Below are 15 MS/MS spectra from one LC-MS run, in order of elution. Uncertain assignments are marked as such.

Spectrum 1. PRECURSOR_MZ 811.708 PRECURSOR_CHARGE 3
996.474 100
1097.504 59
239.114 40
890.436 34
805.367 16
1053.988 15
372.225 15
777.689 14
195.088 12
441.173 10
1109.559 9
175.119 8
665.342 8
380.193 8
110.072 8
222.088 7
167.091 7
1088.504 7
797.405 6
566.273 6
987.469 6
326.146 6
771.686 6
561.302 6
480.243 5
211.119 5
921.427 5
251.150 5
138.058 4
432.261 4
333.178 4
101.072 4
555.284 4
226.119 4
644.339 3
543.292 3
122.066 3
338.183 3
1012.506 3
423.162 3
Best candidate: THSDPDGEAQREPPAAETPAAER with an M+1 precursor 90%
Backbone bonds with an ion: 11 of 22
Labelled peaks: y1 +R = 175.119 | y5 = 543.292 | y6 +T = 644.339 | y10 = 1012.506 | y11 +P = 1109.559 | y11(2+) = 555.284 | y15(2+) = 797.405 | y17(2+) +GE = 890.436 | y19(2+) +PD = 996.474 | y20(2+) +D = 1053.988 | y21(2+) +S = 1097.504 | y22(3+) +H = 777.689 | b2 +TH = 239.114 | b3 +S = 326.146 | b4 +D = 441.173 | y19-18(2+) = 987.469 | y21-18(2+) = 1088.504 | b4-18 = 423.162 | a2 = 211.119 | precursor-18(3+) = 805.367 | immonium Q = 101.072 | immonium H = 110.072

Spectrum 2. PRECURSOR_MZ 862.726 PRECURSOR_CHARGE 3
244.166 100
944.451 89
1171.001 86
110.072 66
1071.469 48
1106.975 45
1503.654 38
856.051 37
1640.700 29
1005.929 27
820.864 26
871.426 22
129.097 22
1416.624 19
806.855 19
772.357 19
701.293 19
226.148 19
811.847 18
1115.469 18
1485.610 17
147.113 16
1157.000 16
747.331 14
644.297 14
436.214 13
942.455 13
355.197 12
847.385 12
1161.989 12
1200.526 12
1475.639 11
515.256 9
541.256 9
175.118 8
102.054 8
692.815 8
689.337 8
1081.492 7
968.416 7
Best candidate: RATGEEQVAEESESHPSEGMAQPK with an M+2 precursor 99%
Backbone bonds with an ion: 15 of 23
Source protein: Erythrocyte membrane protein band 4.1 like 2 (EPB41L2, A0A8V0XPT4)
Labelled peaks: y1 +K = 147.113 | y2 +P = 244.166 | y8 = 847.385 | y9 +P = 944.451 | y10 +H = 1081.492 | y10(2+) = 541.256 | y13(2+) +SES = 692.815 | b5 = 515.256 | b6 +E = 644.297 | b7 +Q = 772.357 | b8 +V = 871.426 | b8(2+) = 436.214 | b9 +A = 942.455 | b11 +EE = 1200.526 | b13 +SE = 1416.624 | b14 +S = 1503.654 | b15 +H = 1640.700 | b15(2+) = 820.864 | b19(2+) = 1005.929 | b20(2+) +M = 1071.469 | b21(2+) +A = 1106.975 | b22(2+) +Q = 1171.001 | y3-17 = 355.197 | b15-18(2+) = 811.847 | b18-18(2+) = 968.416 | b22-18(2+) = 1161.989 | precursor-18(3+) = 856.051 | immonium E = 102.054 | immonium H = 110.072

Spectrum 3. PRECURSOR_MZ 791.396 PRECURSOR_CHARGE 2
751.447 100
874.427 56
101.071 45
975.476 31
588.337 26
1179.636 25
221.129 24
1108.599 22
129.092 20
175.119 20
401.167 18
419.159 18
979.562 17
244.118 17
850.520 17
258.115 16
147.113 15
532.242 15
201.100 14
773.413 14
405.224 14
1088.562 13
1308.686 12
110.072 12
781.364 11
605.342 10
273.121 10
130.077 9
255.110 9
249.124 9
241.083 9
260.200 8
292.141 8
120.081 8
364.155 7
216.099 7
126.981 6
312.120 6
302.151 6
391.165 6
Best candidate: GSQEAEEVPGHITVK with an M+1 precursor 90%
Backbone bonds with an ion: 7 of 14
Source protein: Calpain 6 (CAPN6, A0A8V0YSC4)
Labelled peaks: y1 +K = 147.113 | y7 = 751.447 | y8 +V = 850.520 | y9 +E = 979.562 | y10 +E = 1108.599 | y11 +A = 1179.636 | y12 +E = 1308.686 | b3 +GSQ = 273.121 | b3-18 = 255.110 | internal PGH = 292.141 | internal PGHI = 405.224 | internal PGHITV = 605.342 | immonium Q = 101.071 | immonium H = 110.072

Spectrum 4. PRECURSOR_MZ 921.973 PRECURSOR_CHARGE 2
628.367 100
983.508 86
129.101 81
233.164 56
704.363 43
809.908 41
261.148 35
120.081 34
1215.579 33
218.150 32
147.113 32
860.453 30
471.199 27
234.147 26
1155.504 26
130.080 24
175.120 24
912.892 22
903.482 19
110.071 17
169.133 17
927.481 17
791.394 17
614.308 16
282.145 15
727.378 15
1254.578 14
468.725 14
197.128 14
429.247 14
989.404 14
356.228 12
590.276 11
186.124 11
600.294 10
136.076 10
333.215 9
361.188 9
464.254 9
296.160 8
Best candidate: FLEN(deam)GGKLPEEPPTVSK 60%; or another sequence or form 40%
Labelled peaks: y1 +K = 147.113 | y2 +S = 234.147 | y3 +V = 333.215 | y6 +PPT = 628.367 | y9 +PEE = 983.508 | y14(2+) = 727.378 | b8 = 860.453 | b11 +PEE = 1215.579 | y1-18 = 129.101 | a2 = 233.164 | internal GK = 186.124 | internal PPT = 296.160 | internal GGKL = 356.228 | immonium F = 120.081

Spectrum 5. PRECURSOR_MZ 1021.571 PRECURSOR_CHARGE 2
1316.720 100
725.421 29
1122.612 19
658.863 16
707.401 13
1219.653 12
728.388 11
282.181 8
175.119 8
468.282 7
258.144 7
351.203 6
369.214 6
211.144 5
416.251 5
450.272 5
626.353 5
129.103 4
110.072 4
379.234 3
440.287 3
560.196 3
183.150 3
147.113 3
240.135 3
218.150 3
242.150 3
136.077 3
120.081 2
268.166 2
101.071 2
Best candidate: KEPLASVPPPPSLPSQPTAK with an M+1 precursor 99%
Backbone bonds with an ion: 10 of 19
Source protein: Zyxin (ZYX, Q04584)
Labelled peaks: y1 +K = 147.113 | y2 +A = 218.150 | y4 +PT = 416.251 | y7 +PSQ = 728.388 | y11 = 1122.612 | y12 +P = 1219.653 | y13 +P = 1316.720 | y13(2+) = 658.863 | b2 +KE = 258.144 | b4 +PL = 468.282 | b6 +AS = 626.353 | b7 +V = 725.421 | y1-18 = 129.103 | b2-18 = 240.135 | b4-18 = 450.272 | b7-18 = 707.401 | a4 = 440.287 | internal PL-28 = 183.150 | internal PL = 211.144 | internal PLA = 282.181 | internal PLAS = 369.214 | immonium Q = 101.071

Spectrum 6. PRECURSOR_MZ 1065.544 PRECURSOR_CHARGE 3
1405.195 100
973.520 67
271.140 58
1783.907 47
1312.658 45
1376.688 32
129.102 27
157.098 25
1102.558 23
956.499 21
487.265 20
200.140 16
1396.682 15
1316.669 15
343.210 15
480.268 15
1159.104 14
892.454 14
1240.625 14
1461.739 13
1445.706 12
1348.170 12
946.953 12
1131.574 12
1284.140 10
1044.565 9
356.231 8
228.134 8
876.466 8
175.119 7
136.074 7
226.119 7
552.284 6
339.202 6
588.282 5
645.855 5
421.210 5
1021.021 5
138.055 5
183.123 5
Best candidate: GVNIGGAGSYIYEKPQIEGQSAPGPIEHPAR with an M+2 precursor 99%
Backbone bonds with an ion: 22 of 30
Source protein: Cysteine-rich protein 2 (CRIP2, A0A8V0YI95)
Labelled peaks: y1 +R = 175.119 | y3 +PA = 343.210 | y4 +H = 480.268 | y8 = 876.466 | y9 +P = 973.520 | y9(2+) = 487.265 | y10 +A = 1044.565 | y11 +S = 1131.574 | y13 +GQ = 1316.669 | y14 +E = 1445.706 | y17 +PQI = 1783.907 | y17(2+) = 892.454 | y18(2+) +K = 956.499 | y19(2+) +E = 1021.021 | y20(2+) +Y = 1102.558 | y21(2+) +I = 1159.104 | y22(2+) +Y = 1240.625 | y23(2+) +S = 1284.140 | y24(2+) +G = 1312.658 | y25(2+) +A = 1348.170 | y26(2+) +G = 1376.688 | y27(2+) +G = 1405.195 | y28(2+) +I = 1461.739 | b2 +GV = 157.098 | b3 +N = 271.140 | y27-17(2+) = 1396.682 | b7-17 = 552.284 | a2 = 129.102 | internal NI-28 = 200.140 | internal PQ = 226.119 | internal NI = 228.134 | internal PQI = 339.202 | internal YEK = 421.210 | immonium Y = 136.074

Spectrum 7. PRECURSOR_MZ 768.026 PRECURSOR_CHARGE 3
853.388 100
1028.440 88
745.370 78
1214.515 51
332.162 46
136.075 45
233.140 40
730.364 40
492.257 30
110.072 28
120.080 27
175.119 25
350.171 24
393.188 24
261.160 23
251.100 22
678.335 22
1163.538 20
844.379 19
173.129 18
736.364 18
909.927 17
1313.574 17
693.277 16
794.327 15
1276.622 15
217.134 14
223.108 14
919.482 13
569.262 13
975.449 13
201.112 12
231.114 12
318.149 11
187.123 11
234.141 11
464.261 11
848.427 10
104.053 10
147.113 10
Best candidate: YSVMLPGTHVWPHTGPTNC(mmts)R with an M+3 precursor 99%
Backbone bonds with an ion: 10 of 19
Source protein: Aspartate beta-hydroxylase (ASPH, A0A8V0XMH1)
Labelled peaks: y1 +R = 175.119 | y6 = 693.277 | y7 +T = 794.327 | y9 +PH = 1028.440 | y10 +W = 1214.515 | y11 +V = 1313.574 | y15(2+) = 853.388 | y16(2+) +L = 909.927 | y17(2+) +M = 975.449 | b2 +YS = 251.100 | b3 +V = 350.171 | y15-18(2+) = 844.379 | b3-18 = 332.162 | b7-18 = 730.364 | a2 = 223.108 | internal VM = 231.114 | internal SVM = 318.149 | internal PGTH = 393.188 | internal PGTHV = 492.257 | internal PGTHVW = 678.335 | immonium M = 104.053 | immonium H = 110.072 | immonium Y = 136.075

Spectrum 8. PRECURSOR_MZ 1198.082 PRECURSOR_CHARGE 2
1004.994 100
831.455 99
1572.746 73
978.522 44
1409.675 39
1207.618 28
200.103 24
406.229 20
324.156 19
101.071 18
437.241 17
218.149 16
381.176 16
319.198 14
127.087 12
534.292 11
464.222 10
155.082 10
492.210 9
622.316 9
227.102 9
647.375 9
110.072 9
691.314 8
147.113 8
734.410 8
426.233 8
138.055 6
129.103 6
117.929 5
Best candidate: AQQGPPEIYSDTQFPSLQSTAK with an M+2 precursor 80%; or AQQ(deam)GPPEIYSDTQFPSLQSTAK with an M+1 precursor 20%
The 1 Da shift has two readings: isotope or deamidation.
Source protein: Protein CDV3 homolog (CDV3, Q5ZLH9)
Labelled peaks, taking the likeliest candidate: y1 +K = 147.113 | y2 +A = 218.149 | y3 +T = 319.198 | y4 +S = 406.229 | y5 +Q = 534.292 | y6 +L = 647.375 | y7 +S = 734.410 | y8 +P = 831.455 | y9 +F = 978.522 | y11 +TQ = 1207.618 | y13 +SD = 1409.675 | y14 +Y = 1572.746 | y18(2+) = 1004.994 | b2 +AQ = 200.103 | y1-18 = 129.103 | b5-18 = 464.222 | b7-17 = 691.314 | internal GP-28 = 127.087 | internal GP = 155.082 | internal PE = 227.102 | internal PPE = 324.156 | internal GPPE = 381.176 | internal PSLQ = 426.233 | internal PPEI = 437.241 | internal DTQF = 492.210 | immonium Q = 101.071

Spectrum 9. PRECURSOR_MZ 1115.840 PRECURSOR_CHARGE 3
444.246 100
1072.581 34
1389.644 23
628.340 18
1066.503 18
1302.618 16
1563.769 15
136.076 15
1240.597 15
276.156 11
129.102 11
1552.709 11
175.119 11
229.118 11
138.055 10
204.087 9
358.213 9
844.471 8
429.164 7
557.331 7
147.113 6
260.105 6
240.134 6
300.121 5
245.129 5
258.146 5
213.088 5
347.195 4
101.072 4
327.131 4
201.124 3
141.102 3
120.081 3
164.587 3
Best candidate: VEMQKPFIVPDSEC(mmts)AAYSGDQESQTLPAEK with an M+2 precursor 85%; or another sequence or form 15%
Backbone bonds with an ion: 10 of 29
Source protein: SON DNA and RNA binding protein (SON, A0A8V0YE42)
Labelled peaks: y1 +K = 147.113 | y2 +E = 276.156 | y3 +A = 347.195 | y4 +P = 444.246 | y5 +L = 557.331 | y12 = 1302.618 | y13 +S = 1389.644 | y14 +Y = 1552.709 | b2 +VE = 229.118 | b9 = 1072.581 | y1-18 = 129.102 | y2-18 = 258.146 | a2 = 201.124 | internal PD = 213.088 | internal PF = 245.129 | internal MQ = 260.105 | internal PDS = 300.121 | internal PFI = 358.213 | internal PDSE = 429.164 | immonium Q = 101.072 | immonium F = 120.081 | immonium Y = 136.076

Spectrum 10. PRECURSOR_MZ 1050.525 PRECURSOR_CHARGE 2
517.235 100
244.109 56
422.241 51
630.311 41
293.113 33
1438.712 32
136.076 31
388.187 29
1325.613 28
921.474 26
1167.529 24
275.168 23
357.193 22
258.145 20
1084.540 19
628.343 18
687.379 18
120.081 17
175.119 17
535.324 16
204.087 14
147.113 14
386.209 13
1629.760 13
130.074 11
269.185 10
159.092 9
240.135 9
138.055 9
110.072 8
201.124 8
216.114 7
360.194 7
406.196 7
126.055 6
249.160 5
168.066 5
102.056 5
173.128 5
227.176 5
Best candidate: GWILGPNNYYSFGVQQQK with an M+1 precursor 90%
Backbone bonds with an ion: 8 of 17
Source protein: 26S proteasome non-ATPase regulatory subunit 8 (PSMD8, A0A8V0Y2J6)
Labelled peaks: y1 +K = 147.113 | y2 +Q = 275.168 | y6 = 687.379 | y8 +SF = 921.474 | y9 +Y = 1084.540 | y14 = 1629.760 | b2 +GW = 244.109 | b3 +I = 357.193 | y2-17 = 258.145 | y3-17 = 386.209 | a2 = 216.114 | immonium F = 120.081 | immonium Y = 136.076 | immonium W = 159.092

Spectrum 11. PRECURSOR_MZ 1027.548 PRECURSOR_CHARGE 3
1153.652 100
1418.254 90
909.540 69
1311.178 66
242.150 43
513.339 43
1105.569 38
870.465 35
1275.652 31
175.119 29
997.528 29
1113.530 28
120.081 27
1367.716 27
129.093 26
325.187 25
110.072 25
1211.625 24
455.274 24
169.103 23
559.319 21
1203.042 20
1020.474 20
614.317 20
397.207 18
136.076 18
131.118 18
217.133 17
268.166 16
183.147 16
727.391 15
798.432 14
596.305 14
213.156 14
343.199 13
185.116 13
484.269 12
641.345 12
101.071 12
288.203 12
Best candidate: SLGEQVIALTVGNNPSMTNPFPAVEPAVVK with an M+1 precursor 55%; or another sequence or form 45%
Labelled peaks: y5 = 513.339 | y9 = 909.540 | y9(2+) = 455.274 | y11 +PF = 1153.652 | b6 = 614.317 | b7 +I = 727.391 | b8 +A = 798.432 | b6-18 = 596.305 | internal PAV = 268.166 | internal PAVE = 397.207 | immonium Q = 101.071 | immonium F = 120.081

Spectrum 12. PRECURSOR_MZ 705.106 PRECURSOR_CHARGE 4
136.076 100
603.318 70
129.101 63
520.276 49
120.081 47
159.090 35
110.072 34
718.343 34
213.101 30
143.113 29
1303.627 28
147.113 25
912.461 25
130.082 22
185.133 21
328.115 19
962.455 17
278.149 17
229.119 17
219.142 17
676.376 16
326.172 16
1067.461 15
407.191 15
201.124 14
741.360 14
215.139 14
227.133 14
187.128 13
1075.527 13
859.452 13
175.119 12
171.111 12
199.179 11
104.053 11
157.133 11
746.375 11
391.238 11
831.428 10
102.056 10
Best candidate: YDKIPEIWQGHNILDYIDPDIMK with an M+1 precursor 98%
Backbone bonds with an ion: 11 of 22
Labelled peaks: y1 +K = 147.113 | y2 +M = 278.149 | y3 +I = 391.238 | y5 +PD = 603.318 | y6 +D = 718.343 | y7 +I = 831.428 | b3 +YDK = 407.191 | b4 +I = 520.276 | b6 +PE = 746.375 | b7 +I = 859.452 | b12(2+) = 741.360 | y1-18 = 129.101 | internal LD-28 = 201.124 | internal LD = 229.119 | internal IDP = 326.172 | internal DPD = 328.115 | immonium E = 102.056 | immonium M = 104.053 | immonium H = 110.072 | immonium Y = 136.076 | immonium W = 159.090

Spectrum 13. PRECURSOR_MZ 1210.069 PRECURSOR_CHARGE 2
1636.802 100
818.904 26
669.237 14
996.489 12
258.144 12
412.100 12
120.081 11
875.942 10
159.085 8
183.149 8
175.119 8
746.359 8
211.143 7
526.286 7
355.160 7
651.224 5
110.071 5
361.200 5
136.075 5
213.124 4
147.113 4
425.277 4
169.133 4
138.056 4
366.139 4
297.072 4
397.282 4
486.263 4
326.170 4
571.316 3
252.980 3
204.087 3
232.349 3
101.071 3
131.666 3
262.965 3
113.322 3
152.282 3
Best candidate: TGVC(mmts)FDIPVDELSHIQEQWR with an M+1 precursor 90%
Backbone bonds with an ion: 7 of 19
Source protein: Nucleolar RNA helicase 2 (LOC423693, A0A8V0ZTR5)
Labelled peaks: y1 +R = 175.119 | y2 +W = 361.200 | y5 +QEQ = 746.359 | y7 +HI = 996.489 | y13 = 1636.802 | y13(2+) = 818.904 | b3 +TGV = 258.144 | b6 +C(mmts)FD = 669.237 | b6-18 = 651.224 | internal IP-28 = 183.149 | internal IP = 211.143 | internal C(mmts)F = 297.072 | internal DIP = 326.170 | internal C(mmts)FD = 412.100 | immonium Q = 101.071 | immonium H = 110.071 | immonium F = 120.081

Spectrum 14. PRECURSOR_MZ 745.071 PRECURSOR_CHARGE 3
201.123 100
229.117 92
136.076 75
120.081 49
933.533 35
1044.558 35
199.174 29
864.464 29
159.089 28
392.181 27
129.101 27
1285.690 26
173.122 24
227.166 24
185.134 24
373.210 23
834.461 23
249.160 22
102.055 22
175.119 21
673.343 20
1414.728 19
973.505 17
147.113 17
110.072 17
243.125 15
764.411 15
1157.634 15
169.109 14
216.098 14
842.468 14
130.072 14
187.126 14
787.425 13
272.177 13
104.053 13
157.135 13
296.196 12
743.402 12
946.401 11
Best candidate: VEYISLLEGALAMVQNKPEK with an M+1 precursor 99%
Backbone bonds with an ion: 13 of 19
Source protein: Acyl-CoA synthetase short-chain family member 3, mitochondrial (ACSS3, A0A8V0YE50)
Labelled peaks: y1 +K = 147.113 | y3 +PE = 373.210 | y6 +QNK = 743.402 | y7 +V = 842.468 | y8 +M = 973.505 | y9 +A = 1044.558 | y10 +L = 1157.634 | y12 +GA = 1285.690 | y13 +E = 1414.728 | y14(2+) +L = 764.411 | y16(2+) +SL = 864.464 | b2 +VE = 229.117 | b3 +Y = 392.181 | y1-18 = 129.101 | a2 = 201.123 | immonium E = 102.055 | immonium M = 104.053 | immonium Y = 136.076

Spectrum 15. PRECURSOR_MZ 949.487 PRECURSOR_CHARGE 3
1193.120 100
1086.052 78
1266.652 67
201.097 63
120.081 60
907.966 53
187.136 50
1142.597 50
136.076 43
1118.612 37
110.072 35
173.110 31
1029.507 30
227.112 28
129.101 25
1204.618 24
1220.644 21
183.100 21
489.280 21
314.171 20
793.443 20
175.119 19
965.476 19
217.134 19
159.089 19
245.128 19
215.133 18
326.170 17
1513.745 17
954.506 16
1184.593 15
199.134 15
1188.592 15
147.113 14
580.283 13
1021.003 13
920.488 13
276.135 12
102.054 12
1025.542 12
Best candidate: EALFTILQDLRPEDHFNIIGFSNR with an M+1 precursor 90%
Backbone bonds with an ion: 11 of 23
Source protein: Inter-alpha-trypsin inhibitor heavy chain 5 (ITIH5, A0A8V0XQ82)
Labelled peaks: y1 +R = 175.119 | y5 = 580.283 | y8 +NII = 920.488 | y10 +HF = 1204.618 | y15(2+) = 907.966 | y16(2+) +D = 965.476 | y17(2+) +Q = 1029.507 | y18(2+) +L = 1086.052 | y19(2+) +I = 1142.597 | y20(2+) +T = 1193.120 | y21(2+) +F = 1266.652 | b3 +EAL = 314.171 | y17-17(2+) = 1021.003 | y20-17(2+) = 1184.593 | a1 = 102.054 | immonium H = 110.072 | immonium F = 120.081

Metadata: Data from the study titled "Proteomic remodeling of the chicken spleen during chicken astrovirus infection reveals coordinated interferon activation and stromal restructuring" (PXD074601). Sample origin: Gallus gallus. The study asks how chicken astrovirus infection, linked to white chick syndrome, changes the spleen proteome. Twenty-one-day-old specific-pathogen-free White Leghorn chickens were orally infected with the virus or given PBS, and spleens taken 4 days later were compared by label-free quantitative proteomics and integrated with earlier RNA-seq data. The sample: strain: specific-pathogen-free White Leghorn; material: spleen; time: 4 days post-infection. The peptides come from proteins digested with trypsin. These spectra were measured on Q Exactive.